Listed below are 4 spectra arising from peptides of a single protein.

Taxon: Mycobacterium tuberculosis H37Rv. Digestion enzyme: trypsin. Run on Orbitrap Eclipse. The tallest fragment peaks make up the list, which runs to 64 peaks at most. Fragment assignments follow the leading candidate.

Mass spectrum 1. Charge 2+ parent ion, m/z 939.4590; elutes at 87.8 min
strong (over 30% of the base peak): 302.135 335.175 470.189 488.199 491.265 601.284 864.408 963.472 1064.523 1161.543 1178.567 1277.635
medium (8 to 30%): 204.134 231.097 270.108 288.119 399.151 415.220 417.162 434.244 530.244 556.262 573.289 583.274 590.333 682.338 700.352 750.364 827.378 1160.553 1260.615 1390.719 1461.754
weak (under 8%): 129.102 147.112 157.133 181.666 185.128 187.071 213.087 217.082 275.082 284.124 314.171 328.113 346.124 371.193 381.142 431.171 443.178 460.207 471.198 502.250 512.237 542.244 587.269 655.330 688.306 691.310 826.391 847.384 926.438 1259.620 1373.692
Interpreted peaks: 147.112 -> y1 +K, 204.134 -> y2 +G, 335.175 -> y3 +M, 434.244 -> y4 +V, 491.265 -> y5 +G, 590.333 -> y6 +V, 750.364 -> y7 +C[Carbamidomethyl], 864.408 -> y8 +N, 963.472 -> y9 +V, 1064.523 -> y10 +T, 1178.567 -> y11 +N, 1277.635 -> y12 +V, 1390.719 -> y13 +L, 1461.754 -> y14 +A, 187.071 -> b2 +AD, 288.119 -> b3 +T, 417.162 -> b4 +E, 488.199 -> b5 +A, 601.284 -> b6 +L, 700.352 -> b7 +V, 129.102 -> y1-H2O, 847.384 -> y8-NH3, 1160.553 -> y11-H2O, 1161.543 -> y11-NH3, 1259.620 -> y12-H2O, 1260.615 -> y12-NH3, 1373.692 -> y13-NH3, 270.108 -> b3-H2O, 399.151 -> b4-H2O, 470.189 -> b5-H2O, 583.274 -> b6-H2O, 682.338 -> b7-H2O, 460.207 -> a5, 573.289 -> a6, 157.133 -> int AL-CO, 185.128 -> int AL, 213.087 -> int TE-H2O, 217.082 -> int DT, 231.097 -> int TE, 275.082 -> int NC[Carbamidomethyl], 284.124 -> int TEA-H2O, 302.135 -> int TEA, 314.171 -> int EAL, 328.113 -> int DTE-H2O, 346.124 -> int DTE, 415.220 -> int TEAL, 431.171 -> int NC[Carbamidomethyl]VG
Candidates:
  ADTEALVNTVNC[Carbamidomethyl]VGVMGK - 99%

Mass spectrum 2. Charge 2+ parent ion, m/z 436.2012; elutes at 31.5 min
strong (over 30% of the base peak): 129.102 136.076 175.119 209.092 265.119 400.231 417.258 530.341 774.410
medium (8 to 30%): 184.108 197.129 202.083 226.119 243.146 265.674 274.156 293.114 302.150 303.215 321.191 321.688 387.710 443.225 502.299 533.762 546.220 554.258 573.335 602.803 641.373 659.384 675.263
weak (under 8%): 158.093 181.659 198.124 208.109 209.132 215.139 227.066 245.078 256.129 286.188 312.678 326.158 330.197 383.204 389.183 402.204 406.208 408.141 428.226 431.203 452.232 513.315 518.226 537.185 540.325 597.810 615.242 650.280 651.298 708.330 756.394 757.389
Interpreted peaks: 175.119 -> y1 +R, 554.258 -> y4 +YSE, 326.158 -> y5²⁺ +P, 708.330 -> y6 +G, 158.093 -> y1-NH3, 136.076 -> immonium Y
Candidates:
  YGPYSER - 98%
Probable second peptide in the scan: NKYEDEINKR (3+), giving 243.146 -> b2, 303.215 -> y2, 406.208 -> b3, 417.258 -> y3, 530.341 -> y4, 650.280 -> b5, 659.384 -> y5, 774.410 -> y6

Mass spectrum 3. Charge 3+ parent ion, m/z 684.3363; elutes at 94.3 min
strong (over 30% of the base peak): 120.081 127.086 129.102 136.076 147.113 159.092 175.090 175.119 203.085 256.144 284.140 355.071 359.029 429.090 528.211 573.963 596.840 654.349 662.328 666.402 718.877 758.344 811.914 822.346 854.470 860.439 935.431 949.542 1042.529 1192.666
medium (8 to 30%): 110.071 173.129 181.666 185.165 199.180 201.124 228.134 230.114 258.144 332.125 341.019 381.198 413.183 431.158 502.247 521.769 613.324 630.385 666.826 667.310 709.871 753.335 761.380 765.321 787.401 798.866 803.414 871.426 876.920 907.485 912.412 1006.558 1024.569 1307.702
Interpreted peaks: 147.113 -> y1 +K, 630.385 -> y5, 854.470 -> y7 +SH, 1024.569 -> y9 +GI, 1192.666 -> y11 +PA, 596.840 -> y11²⁺, 1307.702 -> y12 +D, 654.349 -> y12²⁺, 718.877 -> y13²⁺ +E, 811.914 -> y14²⁺ +W, 860.439 -> y15²⁺ +P, 573.963 -> y15³⁺, 203.085 -> b2 +AM, 332.125 -> b3 +E, 129.102 -> y1-H2O, 258.144 -> y2-NH3, 949.542 -> y8-H2O, 1006.558 -> y9-H2O, 709.871 -> y13-H2O²⁺, 803.414 -> y14-NH3²⁺, 175.090 -> a2, 413.183 -> int EPW, 431.158 -> int WED, 528.211 -> int PWED, 110.071 -> immonium H, 159.092 -> immonium W
Candidates:
  AMEPWEDPAGISHLEIQK - 99%

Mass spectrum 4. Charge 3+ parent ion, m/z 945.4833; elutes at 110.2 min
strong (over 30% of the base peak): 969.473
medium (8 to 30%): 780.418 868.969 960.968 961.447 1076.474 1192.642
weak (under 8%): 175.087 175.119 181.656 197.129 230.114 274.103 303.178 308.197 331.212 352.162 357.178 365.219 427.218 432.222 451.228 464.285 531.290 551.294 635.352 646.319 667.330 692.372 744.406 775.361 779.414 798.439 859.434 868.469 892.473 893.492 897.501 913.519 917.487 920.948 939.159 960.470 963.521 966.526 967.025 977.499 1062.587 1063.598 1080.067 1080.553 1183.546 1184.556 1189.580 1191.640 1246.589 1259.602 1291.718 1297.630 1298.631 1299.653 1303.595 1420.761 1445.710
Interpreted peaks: 175.119 -> y1 +R, 303.178 -> y2 +Q, 432.222 -> y3 +E, 531.290 -> y4 +V, 646.319 -> y5 +D, 775.361 -> y6 +E, 961.447 -> y7 +W, 1076.474 -> y8 +D, 1303.595 -> y11 +GGL, 920.948 -> y17²⁺, 969.473 -> y18²⁺ +P, 357.178 -> b3 +ELN, 798.439 -> b8, 897.501 -> b9 +V, 960.470 -> y18-H2O²⁺, 960.968 -> y18-NH3²⁺, 197.129 -> int VP, 308.197 -> int PPL, 365.219 -> int AVPP, 464.285 -> int PPLGV
Candidates:
  ELNIASVAVPPLGVGNGGLDWEDVEQR - 99%

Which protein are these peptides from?
DNA ADP-ribosyl glycohydrolase (darG, O53605).

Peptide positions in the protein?
ADTEALVNTVNCVGVMGK (12-29), ELNIASVAVPPLGVGNGGLDWEDVEQR (105-131), AMEPWEDPAGISHLEIQK (184-201), YGPYSER (222-228).

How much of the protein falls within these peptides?
Sequence coverage is 20% (70 of 352 residues).